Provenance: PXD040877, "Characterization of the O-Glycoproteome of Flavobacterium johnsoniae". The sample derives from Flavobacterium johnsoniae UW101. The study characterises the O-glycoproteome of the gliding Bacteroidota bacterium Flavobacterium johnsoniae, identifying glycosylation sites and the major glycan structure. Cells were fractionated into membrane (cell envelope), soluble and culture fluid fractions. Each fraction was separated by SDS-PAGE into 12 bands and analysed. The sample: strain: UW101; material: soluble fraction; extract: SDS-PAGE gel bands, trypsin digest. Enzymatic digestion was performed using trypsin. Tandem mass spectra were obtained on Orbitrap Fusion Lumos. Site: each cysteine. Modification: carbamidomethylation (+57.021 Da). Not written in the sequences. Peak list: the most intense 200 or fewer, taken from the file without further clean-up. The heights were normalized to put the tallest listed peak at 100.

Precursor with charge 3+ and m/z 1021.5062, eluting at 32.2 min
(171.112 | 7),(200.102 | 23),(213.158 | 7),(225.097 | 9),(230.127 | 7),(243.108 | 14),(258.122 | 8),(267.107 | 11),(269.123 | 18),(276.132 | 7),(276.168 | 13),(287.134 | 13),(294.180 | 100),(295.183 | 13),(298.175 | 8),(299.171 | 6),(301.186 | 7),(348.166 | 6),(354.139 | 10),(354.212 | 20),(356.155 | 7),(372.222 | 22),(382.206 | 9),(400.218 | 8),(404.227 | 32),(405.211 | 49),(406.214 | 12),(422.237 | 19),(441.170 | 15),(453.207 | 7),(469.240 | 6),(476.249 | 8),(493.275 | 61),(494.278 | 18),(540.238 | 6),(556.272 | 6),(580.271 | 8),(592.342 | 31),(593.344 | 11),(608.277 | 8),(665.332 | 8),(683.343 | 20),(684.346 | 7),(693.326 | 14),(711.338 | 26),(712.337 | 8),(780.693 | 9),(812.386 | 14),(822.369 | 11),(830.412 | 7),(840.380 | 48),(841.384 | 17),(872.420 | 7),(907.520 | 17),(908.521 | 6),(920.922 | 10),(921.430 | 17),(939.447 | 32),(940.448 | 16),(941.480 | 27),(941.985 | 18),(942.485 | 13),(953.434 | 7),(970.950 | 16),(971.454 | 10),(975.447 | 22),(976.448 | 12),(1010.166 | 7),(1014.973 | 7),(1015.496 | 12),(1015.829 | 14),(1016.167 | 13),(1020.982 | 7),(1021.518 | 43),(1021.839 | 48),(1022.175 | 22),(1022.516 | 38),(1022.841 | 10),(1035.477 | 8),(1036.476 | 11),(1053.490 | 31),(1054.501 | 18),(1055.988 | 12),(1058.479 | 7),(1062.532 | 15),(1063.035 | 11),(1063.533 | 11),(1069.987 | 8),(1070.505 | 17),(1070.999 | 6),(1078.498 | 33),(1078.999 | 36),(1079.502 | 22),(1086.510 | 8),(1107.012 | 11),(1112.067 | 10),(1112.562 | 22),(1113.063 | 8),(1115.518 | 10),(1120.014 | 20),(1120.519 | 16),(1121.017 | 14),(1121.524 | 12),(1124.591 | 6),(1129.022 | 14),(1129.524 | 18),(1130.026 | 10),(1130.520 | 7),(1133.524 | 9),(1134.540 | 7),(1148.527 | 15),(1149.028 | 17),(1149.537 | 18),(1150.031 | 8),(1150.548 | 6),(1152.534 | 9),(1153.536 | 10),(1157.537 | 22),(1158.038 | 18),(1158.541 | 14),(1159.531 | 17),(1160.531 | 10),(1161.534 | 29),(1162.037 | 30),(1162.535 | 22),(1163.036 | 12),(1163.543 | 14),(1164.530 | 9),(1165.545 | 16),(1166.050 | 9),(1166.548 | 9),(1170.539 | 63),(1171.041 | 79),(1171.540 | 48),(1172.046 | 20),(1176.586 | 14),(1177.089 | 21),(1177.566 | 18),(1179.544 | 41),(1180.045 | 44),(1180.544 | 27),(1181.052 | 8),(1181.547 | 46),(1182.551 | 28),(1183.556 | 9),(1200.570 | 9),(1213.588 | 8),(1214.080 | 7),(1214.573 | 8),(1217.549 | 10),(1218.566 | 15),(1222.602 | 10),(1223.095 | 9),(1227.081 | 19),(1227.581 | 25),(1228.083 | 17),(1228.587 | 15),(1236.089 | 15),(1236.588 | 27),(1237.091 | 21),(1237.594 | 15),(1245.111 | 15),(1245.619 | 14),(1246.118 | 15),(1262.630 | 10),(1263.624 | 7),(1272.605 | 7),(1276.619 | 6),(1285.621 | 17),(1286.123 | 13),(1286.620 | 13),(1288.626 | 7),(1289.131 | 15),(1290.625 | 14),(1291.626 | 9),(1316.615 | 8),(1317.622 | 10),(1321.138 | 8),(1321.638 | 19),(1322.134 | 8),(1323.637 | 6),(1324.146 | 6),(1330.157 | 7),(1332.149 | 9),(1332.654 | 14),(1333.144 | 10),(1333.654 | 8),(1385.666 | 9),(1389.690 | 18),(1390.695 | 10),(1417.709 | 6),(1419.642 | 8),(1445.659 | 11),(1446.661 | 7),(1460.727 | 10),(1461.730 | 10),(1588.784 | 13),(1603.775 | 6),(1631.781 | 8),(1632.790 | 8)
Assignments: 294.180 y2; 1171.041 b23-H2O^2+ iso1; 1170.539 b23-H2O^2+; 493.275 y4; 405.211 y3-NH3; 840.380 b9; 1171.540 b23-H2O^2+ iso2; 1181.547 b12; 1180.045 b23^2+ iso1; 1179.544 b23^2+; 1078.999 b21^2+ iso1; 1078.498 b21^2+; 939.447 b10; 404.227 y3-H2O; 592.342 y5; 1053.490 b11; 1182.551 b12 iso1; 1180.544 b23^2+ iso2; 1236.588 b24^2+ iso1; 941.480 y17^2+; 711.338 b8; 1227.581 b24-H2O^2+ iso1; 200.102 int. AQ; 1112.562 y20^2+ iso1; 372.222 a5; 1079.502 b21^2+ iso2; 1177.089 y21^2+ iso1; 1237.091 b24^2+ iso2; 683.343 a8; 1172.046 b23-H2O^2+ iso3; 1120.014 b22-H2O^2+; 422.237 y3; 1227.081 b24-H2O^2+; 1321.638 b26^2+ iso1; 1129.524 b22^2+ iso1; 941.985 y17^2+ iso1; 1054.501 b11 iso1; 494.278 y4 iso1; 269.123 b4-H2O; 921.430 b10-H2O; 907.520 y8; 1285.621 b25^2+; 1228.083 b24-H2O^2+ iso2; 841.384 b9 iso1; 940.448 b10 iso1; 1120.519 b22-H2O^2+ iso1; 1236.089 b24^2+; 1237.594 b24^2+ iso3; 1289.131 y23^2+ iso1; 1245.111 y22^2+; 1062.532 y19^2+; 1246.118 y22^2+ iso2; 441.170 int. SSHE; 1228.587 b24-H2O^2+ iso3; 1332.654 y24^2+ iso1; 1176.586 y21^2+; 1121.017 b22-H2O^2+ iso2; 812.386 a9; 1129.022 b22^2+; 1015.829 p-H2O^3+ iso1; 1245.619 y22^2+ iso1; 693.326 b8-H2O; 243.108 int. NQ; 942.485 y17^2+ iso2; 1286.620 b25^2+ iso2; 1016.167 p-H2O^3+ iso2; 276.168 y2-H2O; 295.183 y2 iso1; 287.134 b4; 1286.123 b25^2+ iso1; 1121.524 b22-H2O^2+ iso3; 1015.496 p-H2O^3+; 406.214 y3-NH3 iso1; 267.107 int. HE; 1063.533 y19^2+ iso2; 1063.035 y19^2+ iso1; 822.369 b9-H2O; 593.344 y5 iso1; 354.139 int. SHE; 1130.026 b22^2+ iso2; 920.922 b18^2+; 1112.067 y20^2+; 1317.622 b14-H2O; 1183.556 b12 iso2; 382.206 b5-H2O; 225.097 int. SH; 1164.530 b12-NH3; 1332.149 y24^2+; 1321.138 b26^2+; 712.337 b8 iso1; 1113.063 y20^2+ iso2; 1322.134 b26^2+ iso2; 400.218 b5; 1069.987 b21-NH3^2+; 1035.477 b11-H2O; 1181.052 b23^2+ iso3; 476.249 y4-NH3; 1130.520 b22^2+ iso3; 1288.626 y23^2+; 453.207 int. SHEV; 684.346 a8 iso1; 213.158 int. IV; 171.112 int. GL; 276.132 int. QF; 1276.619 b25-H2O^2+; 469.240 b6-H2O; 1324.146 y24-NH3^2+ iso1; 1323.637 y24-NH3^2+; 299.171 int. VAQ; 908.521 y8 iso1; 556.272 b7-H2O
ID: AGTGLSSHEVNQPGAYRDVTDTTIVAQFK (0.99)
Modifications: none
Chemical formula: C132H208N38O46
Error: -4.5 ppm
Matched intensity: 66%
Cleavages seen: 17 of 28
Protein match: Isoleucine--tRNA ligase (ileS, A5FM29)
Taxon: Flavobacterium johnsoniae
Neutral mass: 3061.497 Da